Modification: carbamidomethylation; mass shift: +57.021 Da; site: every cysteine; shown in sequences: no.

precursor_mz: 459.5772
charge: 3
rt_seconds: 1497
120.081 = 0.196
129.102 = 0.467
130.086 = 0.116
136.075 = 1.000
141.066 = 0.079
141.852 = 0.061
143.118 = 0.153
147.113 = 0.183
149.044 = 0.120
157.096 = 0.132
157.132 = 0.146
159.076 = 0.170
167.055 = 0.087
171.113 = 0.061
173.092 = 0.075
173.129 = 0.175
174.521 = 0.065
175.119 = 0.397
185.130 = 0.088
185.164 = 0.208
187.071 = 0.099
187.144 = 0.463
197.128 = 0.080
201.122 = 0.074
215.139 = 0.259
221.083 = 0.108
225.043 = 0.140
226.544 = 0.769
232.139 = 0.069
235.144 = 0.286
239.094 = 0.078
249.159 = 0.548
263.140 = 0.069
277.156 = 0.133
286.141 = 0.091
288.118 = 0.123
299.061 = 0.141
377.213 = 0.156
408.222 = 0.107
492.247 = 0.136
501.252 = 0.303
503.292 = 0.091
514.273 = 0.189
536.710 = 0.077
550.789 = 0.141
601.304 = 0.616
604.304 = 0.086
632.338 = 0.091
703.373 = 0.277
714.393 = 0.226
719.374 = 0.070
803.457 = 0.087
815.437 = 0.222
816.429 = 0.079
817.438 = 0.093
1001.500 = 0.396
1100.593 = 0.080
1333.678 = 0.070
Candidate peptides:
* IYVGETISHTTR | 99%
Elemental formula: C60H97N17O20; Theoretical neutral mass: 1375.7096 Da; Cleavages seen: 8 of 11; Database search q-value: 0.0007; Order not fixed by the main ion series: I1-Y2, G4-E5
Peak identities:
129.102: internal VG-CO
136.075: immonium Y
157.096: internal VG
159.076: internal GE-CO
173.129: internal IS-CO
175.119: y1
187.071: internal GE
187.144: internal TI-CO
197.128: internal TI-H2O
201.122: internal IS
215.139: internal TI
235.144: internal YV-CO
249.159: a2
263.140: internal YV
277.156: b2
286.141: internal VGE
288.118: internal GET
377.213: y3
408.222: y7^2
492.247: y9-H2O^2
501.252: y9^2
514.273: y4
550.789: y10^2
601.304: y5
714.393: y6
815.437: y7
1001.500: y9

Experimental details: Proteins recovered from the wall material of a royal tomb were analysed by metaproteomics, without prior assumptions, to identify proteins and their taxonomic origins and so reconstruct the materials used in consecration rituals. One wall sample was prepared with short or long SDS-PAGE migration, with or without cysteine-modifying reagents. The sample: material: tomb wall material. Digestion of the proteins employed trypsin. Mass spectrometer Orbitrap Exploris 480, fragmentation HCD.